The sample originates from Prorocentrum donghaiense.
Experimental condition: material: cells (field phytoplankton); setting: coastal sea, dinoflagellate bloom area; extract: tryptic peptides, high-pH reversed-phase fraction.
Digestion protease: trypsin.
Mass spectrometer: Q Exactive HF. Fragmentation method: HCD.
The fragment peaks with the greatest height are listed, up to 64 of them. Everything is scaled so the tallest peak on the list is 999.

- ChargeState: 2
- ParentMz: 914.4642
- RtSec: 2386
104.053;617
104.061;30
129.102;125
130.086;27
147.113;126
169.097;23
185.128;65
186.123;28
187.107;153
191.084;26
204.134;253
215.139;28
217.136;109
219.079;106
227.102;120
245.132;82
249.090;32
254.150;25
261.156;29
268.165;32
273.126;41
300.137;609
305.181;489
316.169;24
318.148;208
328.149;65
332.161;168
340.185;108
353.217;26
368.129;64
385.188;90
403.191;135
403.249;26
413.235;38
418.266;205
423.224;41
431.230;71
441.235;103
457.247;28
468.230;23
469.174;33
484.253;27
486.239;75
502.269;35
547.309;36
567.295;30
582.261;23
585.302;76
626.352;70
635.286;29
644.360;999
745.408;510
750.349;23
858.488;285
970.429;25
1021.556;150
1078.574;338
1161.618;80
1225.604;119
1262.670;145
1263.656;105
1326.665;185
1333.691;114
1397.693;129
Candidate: VSMLATM(+15.99)GYITPEITGK - 60%; VSMLATM(+15.99)GYITPELTGK - 40%
The sequence fits with Ile and with Leu.
Neutral mass: 1826.914 Da
Fragment ions, taking the likeliest candidate: y6 at 644.36; M immonium at 104.05; b3-18 at 300.14; y7 at 745.41; y3 at 305.18; y10 at 1078.57; y8 at 858.49; y2 at 204.13; b3 at 318.15; y4 at 418.27; y12 at 1326.67; int. SML at 332.16; b2 at 187.11; y9 at 1021.56; y13 at 1397.69; y1 at 147.11; y1-18 at 129.10; int. PE at 227.10; y11 at 1225.60; y13-64 at 1333.69; int. ML-28 at 217.14; int. PEI at 340.19; int. SM at 219.08; int. ITPE at 441.24; int. ML at 245.13; y11-64 at 1161.62; b6-18 at 585.30; b4 at 431.23; y6-18 at 626.35; int. LA at 185.13; int. TPE at 328.15; int. M(+15.99)GY at 368.13; y5 at 547.31; b5 at 502.27; int. TM(+15.99)GY at 469.17; int. TM(+15.99) at 249.09; y2-18 at 186.12; int. IT at 215.14; y1-17 at 130.09; b5-18 at 484.25; int. SM-28 at 191.08; b9 at 970.43; int. MLA at 316.17; b2-18 at 169.10; b7 at 750.35